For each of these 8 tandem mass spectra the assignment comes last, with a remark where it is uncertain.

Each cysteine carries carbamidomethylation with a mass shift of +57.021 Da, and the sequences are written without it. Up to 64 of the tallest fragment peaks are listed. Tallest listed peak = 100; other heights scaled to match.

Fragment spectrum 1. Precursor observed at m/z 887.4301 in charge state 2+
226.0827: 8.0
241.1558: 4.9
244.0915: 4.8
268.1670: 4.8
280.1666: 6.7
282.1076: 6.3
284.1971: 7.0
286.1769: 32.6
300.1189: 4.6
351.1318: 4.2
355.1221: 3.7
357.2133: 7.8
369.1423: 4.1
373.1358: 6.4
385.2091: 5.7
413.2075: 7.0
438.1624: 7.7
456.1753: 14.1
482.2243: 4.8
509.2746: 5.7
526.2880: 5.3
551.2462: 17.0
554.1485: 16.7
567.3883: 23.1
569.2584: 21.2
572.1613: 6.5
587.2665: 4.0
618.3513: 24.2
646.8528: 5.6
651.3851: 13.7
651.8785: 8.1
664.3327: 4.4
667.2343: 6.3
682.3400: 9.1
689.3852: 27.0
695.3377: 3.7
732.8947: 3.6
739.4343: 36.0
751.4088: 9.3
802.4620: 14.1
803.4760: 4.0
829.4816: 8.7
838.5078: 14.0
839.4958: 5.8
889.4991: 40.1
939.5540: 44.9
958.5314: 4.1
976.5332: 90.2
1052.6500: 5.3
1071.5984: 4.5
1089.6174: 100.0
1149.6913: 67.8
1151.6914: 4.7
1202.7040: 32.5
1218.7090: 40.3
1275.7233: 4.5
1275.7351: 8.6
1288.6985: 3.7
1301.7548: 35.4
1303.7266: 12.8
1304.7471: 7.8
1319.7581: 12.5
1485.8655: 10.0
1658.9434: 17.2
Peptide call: SSS(ph)ETILSSLAGSDIVK
Certainty: 0.65
Not ruled out: S(ph)SSETILSSLAGSDIVK, probability 0.20; SSSET(ph)ILSSLAGSDIVK, probability 0.10; SS(ph)SETILSSLAGSDIVK, probability 0.05
Organism: Homo sapiens
Measured neutral mass: 1772.846 Da
Identified fragments for the first candidate: 244.09 b3-H3PO4, 373.14 b4-H3PO4, 554.15 b5-H2O, 572.16 b5, 587.27 b6-H3PO4, 618.35 y6, 667.23 b6-H2O, 689.39 y7, 751.41 y15-H3PO4^2, 802.46 y8, 889.50 y9, 958.53 y10-H2O, 976.53 y10, 1071.60 y11-H2O, 1089.62 y11, 1202.70 y12

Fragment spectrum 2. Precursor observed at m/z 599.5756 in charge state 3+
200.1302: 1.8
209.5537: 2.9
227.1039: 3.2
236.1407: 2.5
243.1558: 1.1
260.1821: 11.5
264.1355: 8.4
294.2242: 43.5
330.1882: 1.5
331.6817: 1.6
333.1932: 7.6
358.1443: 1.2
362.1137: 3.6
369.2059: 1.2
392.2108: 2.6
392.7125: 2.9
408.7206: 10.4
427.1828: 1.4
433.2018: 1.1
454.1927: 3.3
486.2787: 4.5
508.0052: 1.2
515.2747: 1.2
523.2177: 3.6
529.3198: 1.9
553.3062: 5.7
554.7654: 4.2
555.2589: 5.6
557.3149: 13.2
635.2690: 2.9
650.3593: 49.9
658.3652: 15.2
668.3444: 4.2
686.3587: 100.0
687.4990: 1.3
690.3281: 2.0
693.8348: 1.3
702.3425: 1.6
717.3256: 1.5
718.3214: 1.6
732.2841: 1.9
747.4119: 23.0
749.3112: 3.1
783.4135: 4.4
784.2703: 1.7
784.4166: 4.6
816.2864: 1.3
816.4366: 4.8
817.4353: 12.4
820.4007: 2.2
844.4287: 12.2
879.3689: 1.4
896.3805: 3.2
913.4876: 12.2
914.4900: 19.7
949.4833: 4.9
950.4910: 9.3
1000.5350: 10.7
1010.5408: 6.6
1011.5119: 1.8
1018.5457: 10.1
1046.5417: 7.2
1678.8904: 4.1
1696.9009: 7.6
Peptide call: DHSPT(ph)PSVFNSDEER
Certainty: 0.45
Not ruled out: DHS(ph)PTPSVFNSDEER, probability 0.30; DHSPTPS(ph)VFNSDEER, probability 0.15
Organism: Homo sapiens
Measured neutral mass: 1795.705 Da
Identified fragments for the first candidate: 433.20 y3, 635.27 y5, 732.28 y6-NH3, 749.31 y6, 784.27 b7-H2O, 896.38 y7

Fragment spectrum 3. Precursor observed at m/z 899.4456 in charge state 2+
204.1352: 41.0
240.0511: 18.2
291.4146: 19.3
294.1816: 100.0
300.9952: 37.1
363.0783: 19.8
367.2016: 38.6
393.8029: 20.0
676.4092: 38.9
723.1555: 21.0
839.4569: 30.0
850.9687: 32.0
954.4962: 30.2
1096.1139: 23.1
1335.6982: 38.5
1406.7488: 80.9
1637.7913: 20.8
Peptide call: T(ph)PLAGPNIDYPVLYGK
Certainty: 0.90
Not ruled out: nothing close
Chemical formula: C81H125N18O26P
Backbone bonds with an ion: 7 of 15
Organism: Homo sapiens
Measured neutral mass: 1796.877 Da
Identified fragments: 204.14 y2, 294.18 b3-H3PO4, 367.20 y3, 676.41 y6, 839.46 y7, 954.50 y8, 1335.70 y12, 1406.75 y13

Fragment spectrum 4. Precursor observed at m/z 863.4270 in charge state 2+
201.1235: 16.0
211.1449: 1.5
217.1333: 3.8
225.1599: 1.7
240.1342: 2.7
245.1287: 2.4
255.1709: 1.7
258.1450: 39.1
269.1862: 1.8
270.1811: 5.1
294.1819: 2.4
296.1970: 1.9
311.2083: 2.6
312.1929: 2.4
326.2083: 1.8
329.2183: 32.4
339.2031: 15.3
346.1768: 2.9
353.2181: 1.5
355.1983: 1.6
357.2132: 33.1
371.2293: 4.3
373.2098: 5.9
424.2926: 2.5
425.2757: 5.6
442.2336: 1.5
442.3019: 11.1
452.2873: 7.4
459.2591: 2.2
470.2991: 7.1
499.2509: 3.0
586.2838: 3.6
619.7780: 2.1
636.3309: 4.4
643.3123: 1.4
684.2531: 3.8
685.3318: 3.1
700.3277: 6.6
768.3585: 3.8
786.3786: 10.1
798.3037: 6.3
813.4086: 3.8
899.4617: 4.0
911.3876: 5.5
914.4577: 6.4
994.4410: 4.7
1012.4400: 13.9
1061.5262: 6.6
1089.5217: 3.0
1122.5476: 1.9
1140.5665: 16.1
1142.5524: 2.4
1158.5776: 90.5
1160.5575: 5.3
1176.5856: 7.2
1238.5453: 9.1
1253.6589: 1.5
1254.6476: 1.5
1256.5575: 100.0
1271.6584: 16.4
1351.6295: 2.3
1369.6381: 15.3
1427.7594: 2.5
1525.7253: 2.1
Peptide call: SLGVLPFTLNSGS(ph)PEK
Certainty: 0.95
Not ruled out: nothing close
Chemical formula: C74H121N18O27P
Backbone bonds with an ion: 9 of 15
Organism: Homo sapiens
Measured neutral mass: 1724.839 Da
Identified fragments: 201.12 b2, 211.14 int. LP, 217.13 int. PF-CO, 240.13 b3-H2O, 245.13 int. PF, 258.15 b3, 270.18 int. LGV, 329.22 a4, 339.20 b4-H2O, 346.18 int. PFT, 355.20 y3-H2O, 357.21 b4, 373.21 y3, 442.23 y4-H3PO4, 442.30 a5, 452.29 b5-H2O, 459.26 int. LPFT, 470.30 b5, 499.25 y5-H3PO4, 586.28 y6-H3PO4, 619.78 y11-H2O^2, 636.33 y12-H3PO4^2, 684.25 y6, 685.33 y12^2, 700.33 y7-H3PO4, 798.30 y7, 813.41 y8-H3PO4, 911.39 y8, 914.46 y9-H3PO4, 1012.44 y9, 1061.53 y10-H3PO4, 1158.58 y11-H3PO4, 1238.55 y11-H2O, 1256.56 y11, 1271.66 y12-H3PO4, 1351.63 y12-H2O, 1369.64 y12, 1427.76 y14-H3PO4, 1525.73 y14

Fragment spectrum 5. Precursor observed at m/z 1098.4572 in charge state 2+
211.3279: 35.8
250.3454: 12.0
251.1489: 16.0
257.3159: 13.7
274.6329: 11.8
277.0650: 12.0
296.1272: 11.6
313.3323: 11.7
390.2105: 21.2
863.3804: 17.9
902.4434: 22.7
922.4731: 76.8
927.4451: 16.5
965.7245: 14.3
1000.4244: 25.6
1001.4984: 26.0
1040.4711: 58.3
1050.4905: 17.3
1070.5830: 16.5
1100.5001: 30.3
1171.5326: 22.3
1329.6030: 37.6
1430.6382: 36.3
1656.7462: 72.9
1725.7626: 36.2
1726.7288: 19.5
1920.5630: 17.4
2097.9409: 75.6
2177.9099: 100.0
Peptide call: EDKS(ph)PETGTAGGSSTASYSAGR
Certainty: 0.90
Not ruled out: nothing close
Chemical formula: C84H135N26O41P
Backbone bonds with an ion: 6 of 21
Organism: Homo sapiens
Measured neutral mass: 2194.900 Da
Identified fragments: 390.21 y4, 863.38 y19-H3PO4^2, 927.45 y20-H3PO4^2, 1100.50 y12, 1171.53 y13, 1329.60 y15, 1430.64 y16, 1656.75 y18, 1725.76 y19-H3PO4

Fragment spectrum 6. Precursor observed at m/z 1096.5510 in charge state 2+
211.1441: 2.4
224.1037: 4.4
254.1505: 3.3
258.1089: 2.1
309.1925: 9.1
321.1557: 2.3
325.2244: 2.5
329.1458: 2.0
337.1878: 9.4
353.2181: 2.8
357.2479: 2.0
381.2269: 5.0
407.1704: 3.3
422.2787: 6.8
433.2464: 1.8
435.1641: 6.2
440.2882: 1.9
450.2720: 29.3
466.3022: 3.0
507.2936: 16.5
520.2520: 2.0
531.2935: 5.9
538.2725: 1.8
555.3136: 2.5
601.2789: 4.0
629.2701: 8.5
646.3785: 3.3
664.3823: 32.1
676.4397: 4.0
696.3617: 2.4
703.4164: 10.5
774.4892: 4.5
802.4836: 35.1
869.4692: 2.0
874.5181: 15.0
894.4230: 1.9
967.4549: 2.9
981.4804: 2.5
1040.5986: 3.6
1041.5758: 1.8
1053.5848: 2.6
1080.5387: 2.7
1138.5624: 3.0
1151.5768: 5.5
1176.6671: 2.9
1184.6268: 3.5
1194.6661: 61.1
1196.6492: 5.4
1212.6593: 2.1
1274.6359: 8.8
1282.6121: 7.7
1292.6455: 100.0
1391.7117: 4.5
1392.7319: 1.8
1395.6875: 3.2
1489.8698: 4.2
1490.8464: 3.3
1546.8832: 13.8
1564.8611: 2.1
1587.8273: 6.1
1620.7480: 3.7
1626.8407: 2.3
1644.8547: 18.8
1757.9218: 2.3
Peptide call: ILQEAQNLMALTNVDT(ph)PLK
Certainty: 0.90
Not ruled out: nothing close
Chemical formula: C92H159N24O33PS
Backbone bonds with an ion: 8 of 18
Organism: Homo sapiens
Measured neutral mass: 2191.087 Da
Identified fragments: 357.25 y3, 440.29 y4-H3PO4, 520.25 y4-H2O, 538.27 y4, 555.31 b5, 869.47 y8-H3PO4, 967.45 y8, 1053.58 y10-H3PO4, 1080.54 y9, 1151.58 y10, 1184.63 y11-H3PO4, 1282.61 y11, 1395.69 y12, 1620.75 y14-NH3

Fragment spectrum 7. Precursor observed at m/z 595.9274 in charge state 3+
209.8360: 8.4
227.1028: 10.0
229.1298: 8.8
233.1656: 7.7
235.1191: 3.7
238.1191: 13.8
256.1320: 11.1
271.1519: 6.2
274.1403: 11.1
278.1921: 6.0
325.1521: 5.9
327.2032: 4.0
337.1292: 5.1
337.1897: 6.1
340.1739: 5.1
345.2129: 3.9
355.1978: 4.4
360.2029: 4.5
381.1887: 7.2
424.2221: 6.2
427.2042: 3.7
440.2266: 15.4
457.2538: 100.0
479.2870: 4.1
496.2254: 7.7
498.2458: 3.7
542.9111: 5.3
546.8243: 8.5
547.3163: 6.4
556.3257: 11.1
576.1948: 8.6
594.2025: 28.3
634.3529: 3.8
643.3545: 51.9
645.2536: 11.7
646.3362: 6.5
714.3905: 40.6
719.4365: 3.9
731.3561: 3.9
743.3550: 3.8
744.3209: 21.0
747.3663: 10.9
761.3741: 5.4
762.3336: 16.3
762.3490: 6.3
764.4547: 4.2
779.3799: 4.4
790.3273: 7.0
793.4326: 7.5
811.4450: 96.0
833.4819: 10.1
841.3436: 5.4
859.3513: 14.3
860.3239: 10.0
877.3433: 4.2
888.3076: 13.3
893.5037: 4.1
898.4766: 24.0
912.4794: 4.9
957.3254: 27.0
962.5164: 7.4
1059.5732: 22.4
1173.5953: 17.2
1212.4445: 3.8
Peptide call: RNS(ph)SS(ph)PVSPASVPGQR
Certainty: 0.65
Not ruled out: RNSS(ph)S(ph)PVSPASVPGQR, probability 0.30
Organism: Homo sapiens
Measured neutral mass: 1784.760 Da
Identified fragments for the first candidate: 229.13 y4^2, 238.12 int. SPA-H2O, 256.13 int. SPA, 271.15 b2, 340.17 b3-H3PO4, 355.20 int. VSPA, 360.20 y3, 427.20 b4-H3PO4, 440.23 y4-NH3, 457.25 y4, 556.33 y5, 594.20 b5-H3PO4, 643.35 y6, 714.39 y7, 790.33 b7-H3PO4, 793.43 y8-H2O, 811.45 y8, 888.31 b7, 898.48 y9, 957.33 b8-H2O, 1212.44 b11-H2O

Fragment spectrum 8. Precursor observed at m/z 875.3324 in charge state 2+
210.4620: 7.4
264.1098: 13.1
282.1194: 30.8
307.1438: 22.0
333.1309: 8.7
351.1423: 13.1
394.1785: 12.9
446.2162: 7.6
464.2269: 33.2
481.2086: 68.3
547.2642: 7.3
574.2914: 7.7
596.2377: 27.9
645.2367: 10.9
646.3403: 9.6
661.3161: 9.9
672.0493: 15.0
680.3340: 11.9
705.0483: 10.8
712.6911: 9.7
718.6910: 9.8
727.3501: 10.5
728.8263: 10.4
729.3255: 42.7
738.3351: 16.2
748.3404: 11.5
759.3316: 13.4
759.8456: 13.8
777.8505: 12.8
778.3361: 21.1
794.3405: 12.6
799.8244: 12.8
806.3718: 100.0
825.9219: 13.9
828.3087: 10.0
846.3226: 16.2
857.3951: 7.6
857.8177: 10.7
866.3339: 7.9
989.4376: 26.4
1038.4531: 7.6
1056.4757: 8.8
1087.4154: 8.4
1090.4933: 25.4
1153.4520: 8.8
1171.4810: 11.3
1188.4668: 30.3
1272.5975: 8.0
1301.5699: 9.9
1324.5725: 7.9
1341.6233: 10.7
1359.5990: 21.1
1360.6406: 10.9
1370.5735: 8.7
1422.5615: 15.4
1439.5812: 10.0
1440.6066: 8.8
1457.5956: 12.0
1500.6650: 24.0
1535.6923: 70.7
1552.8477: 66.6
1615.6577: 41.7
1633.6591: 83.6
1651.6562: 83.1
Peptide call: GHSS(ph)LTNS(ph)PLDSSCK
Certainty: 0.95
Not ruled out: nothing close
Chemical formula: C63H106N20O32P2S
Backbone bonds with an ion: 9 of 14
Organism: Homo sapiens
Measured neutral mass: 1748.650 Da
Identified fragments: 264.11 b3-H2O, 282.12 b3, 307.14 y2, 351.14 b4-H3PO4, 394.18 y3, 464.23 b5-H3PO4, 481.21 y4, 596.24 y5, 645.24 b6-H2O, 806.37 y7, 846.32 b8-H3PO4, 866.33 p-H2O^2, 989.44 y9-H3PO4, 1087.42 y9, 1090.49 y10-H3PO4, 1171.48 b11-H3PO4, 1188.47 y10, 1301.57 y11, 1370.57 y12-H3PO4, 1457.60 y13-H3PO4

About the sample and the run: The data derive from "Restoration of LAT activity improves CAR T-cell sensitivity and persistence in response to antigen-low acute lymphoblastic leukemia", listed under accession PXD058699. Species of origin: Homo sapiens. Protease used: trypsin. MS/MS acquired on Q Exactive HF-X. Fragment m/z values are singly charged equivalents where a charge could be assigned, and as recorded otherwise.